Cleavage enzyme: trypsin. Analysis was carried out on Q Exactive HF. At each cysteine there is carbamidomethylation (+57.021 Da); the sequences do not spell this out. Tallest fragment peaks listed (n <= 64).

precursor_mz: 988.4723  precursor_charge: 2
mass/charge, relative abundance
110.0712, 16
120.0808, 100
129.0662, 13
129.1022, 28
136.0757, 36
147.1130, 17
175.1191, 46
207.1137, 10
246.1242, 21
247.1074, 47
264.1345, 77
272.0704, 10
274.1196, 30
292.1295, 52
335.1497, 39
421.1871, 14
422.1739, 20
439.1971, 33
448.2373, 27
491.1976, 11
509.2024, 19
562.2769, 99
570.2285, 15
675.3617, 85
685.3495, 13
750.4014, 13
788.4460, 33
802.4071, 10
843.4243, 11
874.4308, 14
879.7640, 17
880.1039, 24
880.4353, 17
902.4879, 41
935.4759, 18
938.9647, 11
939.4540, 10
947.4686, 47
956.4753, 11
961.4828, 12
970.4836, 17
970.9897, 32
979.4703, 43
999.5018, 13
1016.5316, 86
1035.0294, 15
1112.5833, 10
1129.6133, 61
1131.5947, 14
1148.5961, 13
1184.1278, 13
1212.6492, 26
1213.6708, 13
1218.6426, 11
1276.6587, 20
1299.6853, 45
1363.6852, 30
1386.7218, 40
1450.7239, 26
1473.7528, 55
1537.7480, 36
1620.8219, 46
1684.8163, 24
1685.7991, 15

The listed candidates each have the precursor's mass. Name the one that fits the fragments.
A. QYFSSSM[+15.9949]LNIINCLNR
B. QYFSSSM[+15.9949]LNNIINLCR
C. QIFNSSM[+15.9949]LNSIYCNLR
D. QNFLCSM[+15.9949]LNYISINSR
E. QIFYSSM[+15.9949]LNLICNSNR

(B)

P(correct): 0.99
Peaks accounted for:
- imm(F), 120.0808
- imm(Y), 136.0757
- y1, 175.1191
- a2, 264.1345
- b2-H2O, 274.1196
- b2, 292.1295
- y2, 335.1497
- b3-H2O, 421.1871
- b3-NH3, 422.1739
- b3, 439.1971
- y3, 448.2373
- b4-NH3, 509.2024
- y4, 562.2769
- y5, 675.3617
- y6, 788.4460
- y7, 902.4879
- parent-CH4SO++, 956.4753
- parent-H2O++, 979.4703
- y8-NH3, 999.5018
- y8, 1016.5316
- y9-NH3, 1112.5833
- y9, 1129.6133
- y10-CH4SO, 1212.6492
- y10, 1276.6587
- y11-CH4SO, 1299.6853
- y11, 1363.6852
- y12-CH4SO, 1386.7218
- y12, 1450.7239
- y13-CH4SO, 1473.7528
- y13, 1537.7480
- y14-CH4SO, 1620.8219
- y14, 1684.8163